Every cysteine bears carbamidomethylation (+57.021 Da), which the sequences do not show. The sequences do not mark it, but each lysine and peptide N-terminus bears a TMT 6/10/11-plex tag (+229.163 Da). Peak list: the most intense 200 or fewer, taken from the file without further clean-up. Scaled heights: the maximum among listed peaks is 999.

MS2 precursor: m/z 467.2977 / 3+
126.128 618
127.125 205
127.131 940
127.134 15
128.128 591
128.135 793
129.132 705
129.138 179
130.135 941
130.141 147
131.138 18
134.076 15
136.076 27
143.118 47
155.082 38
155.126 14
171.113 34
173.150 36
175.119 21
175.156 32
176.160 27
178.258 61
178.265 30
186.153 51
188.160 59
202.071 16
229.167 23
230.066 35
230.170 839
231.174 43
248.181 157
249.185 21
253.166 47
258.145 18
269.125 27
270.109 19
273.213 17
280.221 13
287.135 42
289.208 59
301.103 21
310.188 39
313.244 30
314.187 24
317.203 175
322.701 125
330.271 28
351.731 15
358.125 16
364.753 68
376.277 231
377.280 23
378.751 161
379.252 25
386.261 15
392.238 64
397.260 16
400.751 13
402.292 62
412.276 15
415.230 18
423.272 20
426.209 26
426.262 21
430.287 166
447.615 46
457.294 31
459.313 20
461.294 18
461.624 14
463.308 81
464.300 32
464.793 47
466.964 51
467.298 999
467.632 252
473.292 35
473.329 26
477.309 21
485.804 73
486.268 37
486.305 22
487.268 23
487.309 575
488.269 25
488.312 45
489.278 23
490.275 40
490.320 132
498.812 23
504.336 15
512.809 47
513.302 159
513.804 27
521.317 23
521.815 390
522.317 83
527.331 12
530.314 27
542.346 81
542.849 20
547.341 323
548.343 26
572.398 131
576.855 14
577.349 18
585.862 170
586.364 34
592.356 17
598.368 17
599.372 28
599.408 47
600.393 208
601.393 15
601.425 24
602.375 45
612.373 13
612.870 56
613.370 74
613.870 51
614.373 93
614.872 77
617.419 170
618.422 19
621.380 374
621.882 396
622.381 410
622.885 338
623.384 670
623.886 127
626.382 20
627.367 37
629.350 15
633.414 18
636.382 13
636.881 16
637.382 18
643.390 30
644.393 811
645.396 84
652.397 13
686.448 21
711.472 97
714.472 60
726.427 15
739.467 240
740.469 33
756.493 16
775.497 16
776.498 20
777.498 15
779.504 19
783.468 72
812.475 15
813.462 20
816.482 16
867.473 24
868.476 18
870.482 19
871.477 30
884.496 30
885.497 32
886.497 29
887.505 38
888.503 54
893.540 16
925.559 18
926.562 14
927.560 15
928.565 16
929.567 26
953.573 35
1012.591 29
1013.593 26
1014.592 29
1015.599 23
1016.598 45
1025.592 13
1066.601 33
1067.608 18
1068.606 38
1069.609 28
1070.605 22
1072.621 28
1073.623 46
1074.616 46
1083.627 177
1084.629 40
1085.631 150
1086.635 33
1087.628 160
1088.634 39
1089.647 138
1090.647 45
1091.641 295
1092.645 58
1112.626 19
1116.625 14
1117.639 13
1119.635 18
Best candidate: SLGLRPGNK - 99%
PTMs: only the fixed ones | Chemical formula: C56[13C]8H112N16[15N]2O16 | Share of listed intensity explained: 59% | Bonds covered: 8 of 8 | Precursor neutral mass: 1398.871 Da | Residues whose order the peaks leave open: none
Annotated peaks:
126.128,tag reporter
127.125,tag reporter
127.131,tag reporter
127.134,tag reporter
128.128,tag reporter
128.135,tag reporter
129.132,tag reporter
129.138,tag reporter
130.135,tag reporter
130.141,tag reporter
131.138,tag reporter
230.170,whole tag
231.174,whole tag+i
269.125,internal-PGN
289.208,a1
314.187,y4-NH3(2+)
317.203,b1
322.701,y4(2+)
376.277,y1
377.280,y1+i
378.751,b5(2+)
379.252,b5(2+)+i
392.238,y5-NH3(2+)
400.751,y5(2+)
402.292,a2
412.276,b2-H2O
430.287,b2
457.294,y6(2+)
459.313,a3
461.294,precursor-H2O(3+)
461.624,precursor-H2O(3+)+i
467.298,precursor(3+)
467.632,precursor(3+)+i
473.292,y2-NH3
485.804,y7(2+)
486.305,y7(2+)+i
487.309,b3
488.312,b3+i
490.320,y2
512.809,b8(2+)
530.314,y3-NH3
542.346,y8(2+)
542.849,y8(2+)+i
547.341,y3
548.343,y3+i
572.398,a4
600.393,b4
601.393,b4+i
626.382,y4-H2O
627.367,y4-NH3
644.393,y4
645.396,y4+i
739.467,b5-NH3
740.469,b5-NH3+i
756.493,b5
783.468,y5-NH3
893.540,b7-NH3
953.573,y7-NH3

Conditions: The biological source of the sample is Cricetulus griseus. Conditions of this sample: tmt channels: CHO-K1-IgG cells, CHL-YN-IgG cells, lung tissue (triplicates); fraction: 24. The protease here was trypsin. For these measurements the instrument was Orbitrap Fusion Lumos and fragmentation was done by HCD.